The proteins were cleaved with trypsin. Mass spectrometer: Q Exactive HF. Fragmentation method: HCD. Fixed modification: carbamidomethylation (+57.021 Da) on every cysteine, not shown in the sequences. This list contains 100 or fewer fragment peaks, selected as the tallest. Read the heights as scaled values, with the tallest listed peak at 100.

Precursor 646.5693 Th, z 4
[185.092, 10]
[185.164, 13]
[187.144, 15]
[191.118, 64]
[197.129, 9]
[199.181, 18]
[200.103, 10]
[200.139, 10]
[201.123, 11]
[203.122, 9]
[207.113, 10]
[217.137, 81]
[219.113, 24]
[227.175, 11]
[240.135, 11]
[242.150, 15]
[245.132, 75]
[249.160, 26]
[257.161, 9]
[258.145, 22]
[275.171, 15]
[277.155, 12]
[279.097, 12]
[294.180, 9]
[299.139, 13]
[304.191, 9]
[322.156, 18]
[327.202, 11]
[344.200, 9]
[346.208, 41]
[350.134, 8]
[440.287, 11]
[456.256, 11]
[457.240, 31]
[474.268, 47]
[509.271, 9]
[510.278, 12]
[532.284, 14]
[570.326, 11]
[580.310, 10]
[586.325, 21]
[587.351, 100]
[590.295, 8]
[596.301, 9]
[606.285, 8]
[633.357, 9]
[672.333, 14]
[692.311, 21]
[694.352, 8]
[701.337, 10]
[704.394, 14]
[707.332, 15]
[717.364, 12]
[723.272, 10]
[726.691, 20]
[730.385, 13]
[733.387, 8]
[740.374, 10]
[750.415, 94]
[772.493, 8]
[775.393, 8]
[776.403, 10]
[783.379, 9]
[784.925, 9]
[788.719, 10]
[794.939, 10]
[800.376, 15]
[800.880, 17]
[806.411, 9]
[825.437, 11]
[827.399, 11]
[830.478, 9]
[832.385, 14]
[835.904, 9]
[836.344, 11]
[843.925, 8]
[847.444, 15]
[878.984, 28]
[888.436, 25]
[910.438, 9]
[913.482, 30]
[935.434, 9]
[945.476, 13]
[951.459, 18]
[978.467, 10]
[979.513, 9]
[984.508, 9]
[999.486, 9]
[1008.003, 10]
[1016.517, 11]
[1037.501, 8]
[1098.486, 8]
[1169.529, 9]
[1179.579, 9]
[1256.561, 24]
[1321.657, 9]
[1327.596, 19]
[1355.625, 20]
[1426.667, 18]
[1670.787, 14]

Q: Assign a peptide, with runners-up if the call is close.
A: IMVGTYVLSHGYYDAYYLQAQK, probability 99%

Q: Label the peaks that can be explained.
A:
y2	275.171
y3	346.208
y4	474.268
y5	587.351
y5++	294.180
y6	750.415
y7	913.482
y7++	457.240
y8	984.508
y15++	910.438
b2	245.132
b3	344.200
b12	1321.657
b14++	800.376
b15	1670.787
b15++	835.904
y2-H2O	257.161
y2-NH3	258.145
y4-H2O	456.256
y5-NH3	570.326
y6-NH3	733.387
y16-NH3++	951.459
a2	217.137
internal YDA	350.134
b14++ 13C	800.880
Probably mixed in: VLNIVPSLDTPVCQASAR (3+, m/z 647.35): b3 327.202, b4 440.287, y5 532.284, y6 692.311, y8 888.436